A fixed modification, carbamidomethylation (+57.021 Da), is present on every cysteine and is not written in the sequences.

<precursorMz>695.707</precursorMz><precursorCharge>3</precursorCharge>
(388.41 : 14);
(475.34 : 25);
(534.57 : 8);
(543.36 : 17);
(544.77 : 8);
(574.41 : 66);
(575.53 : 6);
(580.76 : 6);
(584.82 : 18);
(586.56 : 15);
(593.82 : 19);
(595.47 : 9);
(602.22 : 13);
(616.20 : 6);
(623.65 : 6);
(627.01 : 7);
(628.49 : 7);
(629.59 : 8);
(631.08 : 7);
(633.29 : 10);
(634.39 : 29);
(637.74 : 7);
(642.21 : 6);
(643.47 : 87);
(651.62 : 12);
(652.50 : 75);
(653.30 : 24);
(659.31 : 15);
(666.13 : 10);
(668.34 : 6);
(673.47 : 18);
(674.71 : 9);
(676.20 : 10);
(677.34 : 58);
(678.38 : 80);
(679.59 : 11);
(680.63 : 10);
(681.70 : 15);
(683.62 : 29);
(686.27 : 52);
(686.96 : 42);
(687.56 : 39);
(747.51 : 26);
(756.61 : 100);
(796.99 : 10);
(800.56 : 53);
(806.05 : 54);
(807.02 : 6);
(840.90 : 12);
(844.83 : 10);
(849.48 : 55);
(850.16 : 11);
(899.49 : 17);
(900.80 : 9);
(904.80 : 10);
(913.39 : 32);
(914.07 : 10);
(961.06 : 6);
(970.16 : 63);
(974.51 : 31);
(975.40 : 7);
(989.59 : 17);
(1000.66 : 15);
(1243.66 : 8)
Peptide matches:
  LKDDHSGCTATVILVSQLK (0.99)
Modifications: only the fixed ones; Chemical formula: C89H153N25O30S; Bonds covered: 9 of 18; Protein: Protein phosphatase 2C homolog 3 (PTC3, P34221); Protein positions: 113-131; Observed mass: 2084.099 Da
Fragment matches:
- b(14)++, 756.61
- b(12)++, 643.47
- b(6)-H2O+, 678.38
- y(5)+, 574.41
- b(18)++, 970.16
- b(16)++, 849.48
- b(15)++, 806.05
- y(7)+, 800.56
- y(6)+, 687.56
- b(8)+, 913.39
- b(12)-H2O++, 634.39
- b(14)-H2O++, 747.51
- y(4)+, 475.34
- b(11)++, 593.82
- b(11)-H2O++, 584.82
- y(8)+, 899.49
- b(10)++, 543.36
- y(9)+, 1000.66
- y(3)+, 388.41
- b(15)-H2O++, 796.99
- a(6)+, 668.34
- b(18)-H2O++, 961.06
- y(5)+ isotope, 575.53

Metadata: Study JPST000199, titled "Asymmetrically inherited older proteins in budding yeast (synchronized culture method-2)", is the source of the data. The sample originates from Saccharomyces cerevisiae. Sample details: run type: fraction series; material: daughter cells; time: one synchronized cell cycle from virgin G1 cells; fraction: 16. Proteins were digested with trypsin. MS/MS acquired on LTQ Orbitrap. Expect fragment mass errors of up to 0.5 m/z.